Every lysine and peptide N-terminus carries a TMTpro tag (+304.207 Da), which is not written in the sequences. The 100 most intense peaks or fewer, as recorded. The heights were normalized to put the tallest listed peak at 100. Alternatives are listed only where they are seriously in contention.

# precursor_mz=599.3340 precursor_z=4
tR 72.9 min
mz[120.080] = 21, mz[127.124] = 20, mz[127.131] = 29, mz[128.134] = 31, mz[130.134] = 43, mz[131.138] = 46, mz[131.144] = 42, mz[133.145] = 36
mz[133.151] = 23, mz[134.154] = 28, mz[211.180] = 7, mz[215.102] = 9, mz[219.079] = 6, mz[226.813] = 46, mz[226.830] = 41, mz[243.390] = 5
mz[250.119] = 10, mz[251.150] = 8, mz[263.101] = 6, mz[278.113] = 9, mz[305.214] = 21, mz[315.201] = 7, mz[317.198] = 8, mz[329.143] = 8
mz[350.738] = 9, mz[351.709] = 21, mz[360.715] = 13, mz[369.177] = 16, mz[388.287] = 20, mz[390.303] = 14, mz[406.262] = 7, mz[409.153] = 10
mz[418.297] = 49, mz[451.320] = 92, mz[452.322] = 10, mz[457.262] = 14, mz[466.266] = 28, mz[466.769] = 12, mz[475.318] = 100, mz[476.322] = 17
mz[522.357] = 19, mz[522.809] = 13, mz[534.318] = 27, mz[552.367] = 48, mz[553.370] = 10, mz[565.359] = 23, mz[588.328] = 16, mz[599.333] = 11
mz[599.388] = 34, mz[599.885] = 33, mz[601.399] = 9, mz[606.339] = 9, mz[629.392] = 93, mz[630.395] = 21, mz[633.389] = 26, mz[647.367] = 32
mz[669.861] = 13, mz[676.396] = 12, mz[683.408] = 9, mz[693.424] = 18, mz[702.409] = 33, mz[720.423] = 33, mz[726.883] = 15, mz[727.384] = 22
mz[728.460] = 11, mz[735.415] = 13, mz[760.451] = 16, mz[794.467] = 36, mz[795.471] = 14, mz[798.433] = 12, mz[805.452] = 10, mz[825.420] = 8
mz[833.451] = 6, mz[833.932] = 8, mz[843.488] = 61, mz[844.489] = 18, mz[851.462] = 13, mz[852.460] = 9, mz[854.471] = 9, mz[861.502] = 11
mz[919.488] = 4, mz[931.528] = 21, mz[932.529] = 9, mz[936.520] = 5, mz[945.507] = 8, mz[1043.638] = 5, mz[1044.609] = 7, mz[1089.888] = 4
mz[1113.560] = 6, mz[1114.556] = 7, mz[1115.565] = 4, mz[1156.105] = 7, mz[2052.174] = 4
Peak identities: y1+ at 451.320, y2+ at 565.359, y3+ at 693.424, y4+ at 794.467, y5+ at 931.528, y5++ at 466.266, y6+ at 1044.609, y6++ at 522.809, y7++ at 588.328, y8++ at 669.861, y9++ at 726.883, y11++ at 833.932, b1+ at 418.297, b2+ at 475.318, b4+ at 629.392, b5+ at 728.460, b6+ at 843.488, y3-NH3+ at 676.396, y5-H2O++ at 457.262, y11-NH3++ at 825.420, a1+ at 390.303, a4+ at 601.399, prec++++ at 599.333, internal VD at 215.102, internal NY-CO at 250.119, internal LH at 251.150, internal NY at 278.113, internal DVN at 329.143, internal PGVD at 369.177, internal NYM at 409.153, whole tag at 305.214, reporter at 127.124, reporter at 127.131, reporter at 128.134, reporter at 130.134, reporter at 131.138, reporter at 131.144, reporter at 133.145, reporter at 133.151, reporter at 134.154, y1+ isotope at 452.322, y5++ isotope at 466.769, b2+ isotope at 476.322, b4+ isotope at 630.395, y9++ isotope at 727.384, y4+ isotope at 795.471, b6+ isotope at 844.489, y5+ isotope at 932.529
Peptide matches:
1. LGPGVDVNYMLHTQNK (confident, 99%)
Modifications: only the fixed ones
Elemental formula: C94[13C]14H174N24[15N]4O30S
Theoretical neutral mass: 2393.3022 Da
Mass error: +1.9 ppm
Backbone bonds with an ion: 14 of 15
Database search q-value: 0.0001
Order not fixed by the main ion series: P3-G4
Looks chimeric with: TQVSMFDMTK (3+), giving b2+ at 534.318, y2+ at 552.367, b3+ at 633.389, y3+ at 683.408, b4+ at 720.423, y4+ at 798.433, b5+ at 851.462, y5+ at 945.507, b7+ at 1113.560

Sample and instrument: Proteolysis: trypsin. Instrument for these spectra: Orbitrap Fusion Lumos.